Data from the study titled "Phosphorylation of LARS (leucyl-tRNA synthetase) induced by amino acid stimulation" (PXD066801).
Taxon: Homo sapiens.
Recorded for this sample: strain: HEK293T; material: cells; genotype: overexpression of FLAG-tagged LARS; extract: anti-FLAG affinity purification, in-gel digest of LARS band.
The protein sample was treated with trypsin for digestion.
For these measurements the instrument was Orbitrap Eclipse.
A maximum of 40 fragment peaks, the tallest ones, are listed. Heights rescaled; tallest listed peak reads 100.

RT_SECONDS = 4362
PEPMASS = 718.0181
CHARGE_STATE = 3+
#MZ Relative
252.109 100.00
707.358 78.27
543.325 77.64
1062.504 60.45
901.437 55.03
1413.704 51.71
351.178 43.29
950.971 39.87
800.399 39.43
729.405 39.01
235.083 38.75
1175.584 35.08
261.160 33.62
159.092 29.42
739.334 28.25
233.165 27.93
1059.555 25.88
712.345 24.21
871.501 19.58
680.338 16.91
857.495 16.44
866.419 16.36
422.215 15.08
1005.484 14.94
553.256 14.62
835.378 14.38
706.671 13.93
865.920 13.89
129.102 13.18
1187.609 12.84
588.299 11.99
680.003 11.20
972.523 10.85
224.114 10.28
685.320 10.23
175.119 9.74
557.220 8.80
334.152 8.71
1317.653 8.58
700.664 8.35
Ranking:
* NHVAMWPEQSDKWPTAVR, probability 0.99
Modified residues: none | Monoisotopic mass: 2151.0320 Da | Mass error: +0.2 ppm | Share of listed intensity explained: 75% | Cleavages seen: 13 of 17 | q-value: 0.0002 | Observed mass: 2151.032 Da
Ions assigned:
159.092 → imm(W)
175.119 → y1
224.114 → a2
235.083 → b2-NH3
252.109 → b2
334.152 → b3-NH3
351.178 → b3
422.215 → b4
543.325 → y5
553.256 → b5
557.220 → int PEQSD
680.003 → y17+++
680.338 → y17+++ M+1
707.358 → y12++
712.345 → parent-NH3+++
729.405 → y6
739.334 → b6
800.399 → y13++
857.495 → y7
865.920 → y14++
866.419 → y14++ M+1
901.437 → y15++
950.971 → y16++
972.523 → y8
1059.555 → y9
1187.609 → y10
1413.704 → y12